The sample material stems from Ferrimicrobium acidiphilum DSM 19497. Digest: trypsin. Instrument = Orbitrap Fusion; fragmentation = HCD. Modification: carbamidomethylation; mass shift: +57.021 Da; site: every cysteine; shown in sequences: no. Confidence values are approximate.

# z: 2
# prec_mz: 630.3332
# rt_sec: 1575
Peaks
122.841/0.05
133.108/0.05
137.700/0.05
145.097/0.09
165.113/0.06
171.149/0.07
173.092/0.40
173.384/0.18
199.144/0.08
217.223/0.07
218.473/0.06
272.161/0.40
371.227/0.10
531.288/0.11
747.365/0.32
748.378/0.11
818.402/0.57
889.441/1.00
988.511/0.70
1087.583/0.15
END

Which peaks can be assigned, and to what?
145.097 a2, 171.149 int VV-CO, 173.092 b2, 199.144 int VV, 272.161 b3, 371.227 b4, 531.288 y4, 747.365 y6, 818.402 y7, 889.441 y8, 988.511 y9, 1087.583 y10

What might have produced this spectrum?
TAVVAATDNEIR
Reliability: 99%

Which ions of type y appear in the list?
y4, y6, y7, y8, y9 and y10.

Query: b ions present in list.
b2, b3 and b4.

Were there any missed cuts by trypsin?
None present.